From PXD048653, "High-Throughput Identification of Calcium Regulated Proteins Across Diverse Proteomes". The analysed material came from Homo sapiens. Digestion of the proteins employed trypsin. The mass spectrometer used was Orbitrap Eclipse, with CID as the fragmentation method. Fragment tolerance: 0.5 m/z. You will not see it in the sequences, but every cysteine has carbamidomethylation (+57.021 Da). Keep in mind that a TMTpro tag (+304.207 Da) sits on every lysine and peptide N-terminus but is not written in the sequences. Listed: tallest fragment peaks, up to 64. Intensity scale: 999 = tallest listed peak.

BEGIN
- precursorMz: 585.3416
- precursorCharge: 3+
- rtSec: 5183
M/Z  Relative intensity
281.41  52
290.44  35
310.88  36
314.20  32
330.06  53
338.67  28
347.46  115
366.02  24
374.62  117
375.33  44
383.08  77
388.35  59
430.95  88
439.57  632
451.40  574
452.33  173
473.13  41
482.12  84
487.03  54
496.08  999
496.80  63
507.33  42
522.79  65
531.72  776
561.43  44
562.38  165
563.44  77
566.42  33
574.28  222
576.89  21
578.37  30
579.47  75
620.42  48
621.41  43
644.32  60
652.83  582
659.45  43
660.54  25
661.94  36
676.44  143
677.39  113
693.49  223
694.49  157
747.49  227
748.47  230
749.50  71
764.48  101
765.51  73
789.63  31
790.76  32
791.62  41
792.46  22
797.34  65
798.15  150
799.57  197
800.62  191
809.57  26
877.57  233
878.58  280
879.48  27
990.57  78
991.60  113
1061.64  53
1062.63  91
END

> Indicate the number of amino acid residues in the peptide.
Number of residues: 10.

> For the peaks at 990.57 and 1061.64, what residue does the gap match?
Spacing 71.07 -> alanine (A), residue mass 71.04.

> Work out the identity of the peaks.
496.08 [b6^2], 531.72 [b7^2], 439.57 [y5^2 or b5^2], 652.83 [b9^2], 451.40 [y1], 877.57 [y5 or b5], 748.47 [b4], 747.49 [y4-NH3], 693.49 [y3], 452.33 [y1+i], 562.38 [y2-NH3], 676.44 [y3-NH3], 347.46 [y3^2], 764.48 [y4], 990.57 [b6], 563.44 [y2-NH3+i], 749.50 [b4+i], 1061.64 [b7], 620.42 [b3], 561.43 [y2-H2O], 507.33 [b2]

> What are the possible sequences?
{"AMLQEIANQK": 0.99}

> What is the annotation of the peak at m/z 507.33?
m/z 507.33 is labelled b2, which refers to the first 2 residues (AM), charge 1+.